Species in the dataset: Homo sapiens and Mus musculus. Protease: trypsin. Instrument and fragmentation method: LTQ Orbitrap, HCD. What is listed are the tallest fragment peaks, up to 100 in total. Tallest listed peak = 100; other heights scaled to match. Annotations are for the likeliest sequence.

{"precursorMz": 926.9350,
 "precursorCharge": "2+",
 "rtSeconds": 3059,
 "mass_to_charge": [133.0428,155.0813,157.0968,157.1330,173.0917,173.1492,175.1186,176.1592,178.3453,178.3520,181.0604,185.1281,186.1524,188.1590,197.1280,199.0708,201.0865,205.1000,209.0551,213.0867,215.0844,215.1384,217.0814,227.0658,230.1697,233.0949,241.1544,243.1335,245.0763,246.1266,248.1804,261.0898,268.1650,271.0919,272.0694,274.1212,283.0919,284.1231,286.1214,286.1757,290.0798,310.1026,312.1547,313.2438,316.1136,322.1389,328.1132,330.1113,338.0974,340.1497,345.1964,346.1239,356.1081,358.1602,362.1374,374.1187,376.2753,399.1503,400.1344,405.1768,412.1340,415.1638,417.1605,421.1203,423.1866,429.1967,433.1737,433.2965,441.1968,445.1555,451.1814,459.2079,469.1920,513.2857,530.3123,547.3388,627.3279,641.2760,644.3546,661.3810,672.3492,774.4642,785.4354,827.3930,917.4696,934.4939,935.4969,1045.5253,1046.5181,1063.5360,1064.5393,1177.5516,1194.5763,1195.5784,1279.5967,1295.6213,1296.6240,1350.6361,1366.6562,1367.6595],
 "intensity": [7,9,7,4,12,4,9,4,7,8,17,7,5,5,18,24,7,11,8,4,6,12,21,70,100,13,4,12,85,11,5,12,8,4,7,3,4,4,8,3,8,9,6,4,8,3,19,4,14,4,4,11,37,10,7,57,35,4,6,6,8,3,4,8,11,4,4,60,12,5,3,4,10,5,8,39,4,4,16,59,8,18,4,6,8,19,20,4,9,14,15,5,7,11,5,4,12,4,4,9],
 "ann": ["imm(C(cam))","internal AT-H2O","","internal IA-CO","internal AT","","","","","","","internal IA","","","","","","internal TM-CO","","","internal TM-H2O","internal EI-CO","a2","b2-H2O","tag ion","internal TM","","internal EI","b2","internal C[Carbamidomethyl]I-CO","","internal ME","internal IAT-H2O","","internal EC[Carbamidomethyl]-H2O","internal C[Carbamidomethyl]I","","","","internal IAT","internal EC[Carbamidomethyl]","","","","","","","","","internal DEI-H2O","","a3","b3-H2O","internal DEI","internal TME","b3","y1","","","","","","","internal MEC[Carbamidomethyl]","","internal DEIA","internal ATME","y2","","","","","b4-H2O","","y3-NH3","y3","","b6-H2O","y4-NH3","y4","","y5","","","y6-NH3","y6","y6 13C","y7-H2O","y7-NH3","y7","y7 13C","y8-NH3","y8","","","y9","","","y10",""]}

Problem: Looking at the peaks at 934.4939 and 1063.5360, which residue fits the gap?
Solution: Between the peaks lies a gap of 129.0421, matching glutamate (E), for which the residue mass is 129.0426.

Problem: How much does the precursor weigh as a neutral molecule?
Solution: Computed: 1851.855 Da. Method: (m/z − 1.00728) × 2.

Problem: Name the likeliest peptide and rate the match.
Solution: EDEIATMEC[Carbamidomethyl]INNGK[TMT6plex]
ID confidence: very strong, 99%

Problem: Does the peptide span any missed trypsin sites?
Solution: Zero missed sites.

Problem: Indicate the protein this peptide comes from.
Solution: 4-trimethylaminobutyraldehyde dehydrogenase (ALDH9A1, P49189, Homo sapiens), residues 88 to 101.

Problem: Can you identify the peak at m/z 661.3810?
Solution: m/z 661.3810 is identified as y4, representing the last 4 residues (NNGK), charge 1+.